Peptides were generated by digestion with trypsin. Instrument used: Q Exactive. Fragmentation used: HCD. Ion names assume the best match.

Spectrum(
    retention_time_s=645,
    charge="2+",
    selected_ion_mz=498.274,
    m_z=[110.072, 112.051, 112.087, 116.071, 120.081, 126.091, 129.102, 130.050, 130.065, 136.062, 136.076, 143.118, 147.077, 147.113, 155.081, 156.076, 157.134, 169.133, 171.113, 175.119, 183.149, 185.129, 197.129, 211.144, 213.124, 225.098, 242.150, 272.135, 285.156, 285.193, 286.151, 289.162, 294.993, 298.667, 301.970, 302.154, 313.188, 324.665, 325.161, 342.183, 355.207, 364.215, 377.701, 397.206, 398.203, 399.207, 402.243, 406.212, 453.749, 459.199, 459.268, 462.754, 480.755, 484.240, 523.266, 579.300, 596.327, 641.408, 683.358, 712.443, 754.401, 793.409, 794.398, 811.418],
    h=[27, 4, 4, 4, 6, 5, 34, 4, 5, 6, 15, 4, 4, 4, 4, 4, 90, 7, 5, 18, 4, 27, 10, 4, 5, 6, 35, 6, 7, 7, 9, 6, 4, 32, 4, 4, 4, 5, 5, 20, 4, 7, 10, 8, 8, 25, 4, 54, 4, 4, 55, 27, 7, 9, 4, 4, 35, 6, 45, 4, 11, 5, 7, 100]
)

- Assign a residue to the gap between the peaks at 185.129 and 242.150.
  The spacing comes out at 57.021. That corresponds to glycine (G), residue mass 57.021.

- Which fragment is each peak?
  110.07  imm. H
112.09  imm. R-NH3
143.12  LG-CO internal
157.13  a2
171.11  LG internal
175.12  y1
185.13  b2
225.10  SH internal
242.15  b3
272.14  y2-NH3
285.16  GIN internal
285.19  a4
289.16  y2
298.67  y5²⁺
313.19  b4
342.18  y6²⁺
377.70  y7²⁺
397.21  y8-H2O²⁺
402.24  y3
406.21  y8²⁺
453.75  y9-H2O²⁺
459.27  y4
462.75  y9²⁺
579.30  y5-NH3
596.33  y5
683.36  y6
754.40  y7
793.41  y8-H2O
794.40  y8-NH3
811.42  y8

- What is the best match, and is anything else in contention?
  ALGASHGINR (very high, 99%)

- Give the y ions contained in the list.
  y1, y2, y3, y4, y5, y6, y7, y8 and y9.

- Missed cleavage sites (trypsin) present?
  No, none.

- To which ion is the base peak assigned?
  Ion y8 is the peak at m/z 811.418: the last 8 residues (GASHGINR), charge 1+.